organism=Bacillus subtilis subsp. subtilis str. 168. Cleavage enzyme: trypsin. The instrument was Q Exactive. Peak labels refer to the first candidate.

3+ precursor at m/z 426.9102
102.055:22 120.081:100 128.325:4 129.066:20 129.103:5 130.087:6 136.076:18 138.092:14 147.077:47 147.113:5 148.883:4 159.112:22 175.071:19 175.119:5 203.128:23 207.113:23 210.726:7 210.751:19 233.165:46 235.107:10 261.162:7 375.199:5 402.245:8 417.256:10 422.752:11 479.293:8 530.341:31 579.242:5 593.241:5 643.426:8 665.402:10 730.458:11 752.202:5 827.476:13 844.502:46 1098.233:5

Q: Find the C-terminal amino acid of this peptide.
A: K, that is, lysine.

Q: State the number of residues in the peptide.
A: The peptide has 11 residues.

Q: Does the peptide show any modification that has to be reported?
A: No.

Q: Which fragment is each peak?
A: 147.113 (y1) | 417.256 (y3) | 530.341 (y4) | 643.426 (y5) | 730.458 (y6) | 844.502 (y7) | 422.752 (y7++) | 479.293 (y8++) | 175.071 (b2) | 129.103 (y1-H2O) | 130.087 (y1-NH3) | 827.476 (y7-NH3) | 147.077 (a2) | 207.113 (int. SF-CO) | 233.165 (int. FI-CO) | 235.107 (int. SF) | 261.162 (int. FI) | 375.199 (int. FIN) | 120.081 (Imm-F)

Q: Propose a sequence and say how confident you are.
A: SSFINSLINRK, probability 99%

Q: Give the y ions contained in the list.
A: y1, y3, y4, y5, y6, y7 and y8.

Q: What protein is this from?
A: Probable GTP-binding protein EngB (engB, P38424), residues 37 to 47.

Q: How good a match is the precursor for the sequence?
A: m/z calculated: 426.9103. Resulting error: -0.3 ppm.

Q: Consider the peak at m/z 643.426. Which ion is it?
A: You are looking at y5 at m/z 643.426, which corresponds to the last 5 residues (LINRK), charge 1+.